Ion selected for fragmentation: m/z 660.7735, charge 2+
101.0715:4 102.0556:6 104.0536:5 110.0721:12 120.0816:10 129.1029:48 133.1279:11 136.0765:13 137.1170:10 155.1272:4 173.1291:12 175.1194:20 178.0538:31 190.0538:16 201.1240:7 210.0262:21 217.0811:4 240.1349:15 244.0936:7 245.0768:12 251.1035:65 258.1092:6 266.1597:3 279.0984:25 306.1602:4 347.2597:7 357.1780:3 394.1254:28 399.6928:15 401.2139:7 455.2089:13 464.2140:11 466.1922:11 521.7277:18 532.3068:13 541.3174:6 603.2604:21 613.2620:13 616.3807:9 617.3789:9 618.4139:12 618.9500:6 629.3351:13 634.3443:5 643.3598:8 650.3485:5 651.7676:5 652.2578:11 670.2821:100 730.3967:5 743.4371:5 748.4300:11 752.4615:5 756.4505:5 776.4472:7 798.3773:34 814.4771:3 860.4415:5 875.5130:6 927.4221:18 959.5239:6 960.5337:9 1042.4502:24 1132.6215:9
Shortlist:
* DYDEKGFC[+57.0215]MR [99%]
Molecular formula: C55H81N15O19S2
Calculated monoisotopic mass: 1319.5275 Da
Bond coverage: 9 of 9
Protein: RNA-binding protein 26 (RBM26, Q5T8P6)
Residues: 296-305
Protein's organism: Homo sapiens
Stretches of unproven order: none
Fragment annotation:
101.0715 4 none
102.0556 6 imm(E)
104.0536 5 imm(M)
110.0721 12 none
120.0816 10 imm(F)
129.1029 48 none
133.1279 11 none
136.0765 13 imm(Y)
137.1170 10 none
155.1272 4 none
173.1291 12 none
175.1194 20 y1
178.0538 31 none
190.0538 16 none
201.1240 7 none
210.0262 21 none
217.0811 4 internal-DE-CO
240.1349 15 none
244.0936 7 none
245.0768 12 internal-DE
251.1035 65 a2
258.1092 6 none
266.1597 3 none
279.0984 25 b2
306.1602 4 y2
347.2597 7 none
357.1780 3 none
394.1254 28 b3
399.6928 15 y6++
401.2139 7 none
455.2089 13 y7-H2O++
464.2140 11 y7++
466.1922 11 y3
521.7277 18 y8++
532.3068 13 none
541.3174 6 none
603.2604 21 y9++
613.2620 13 y4
616.3807 9 none
617.3789 9 none
618.4139 12 none
618.9500 6 none
629.3351 13 none
634.3443 5 none
643.3598 8 none
650.3485 5 none
651.7676 5 parent-H2O++
652.2578 11 parent-NH3++
670.2821 100 y5
730.3967 5 none
743.4371 5 none
748.4300 11 none
752.4615 5 none
756.4505 5 none
776.4472 7 none
798.3773 34 y6
814.4771 3 none
860.4415 5 none
875.5130 6 none
927.4221 18 y7
959.5239 6 none
960.5337 9 none
1042.4502 24 y8
1132.6215 9 none

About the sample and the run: The sample was sourced from Homo sapiens. Conditions of this sample: extract: whole proteome; method: triplex SILAC (light/medium/heavy), basic reversed-phase fractionation, Q Exactive; silac mix: light DMSO, medium lenalidomide 1 uM, heavy lenalidomide 10 uM; fraction: 13. The sample was digested using trypsin. Fragmentation method: HCD.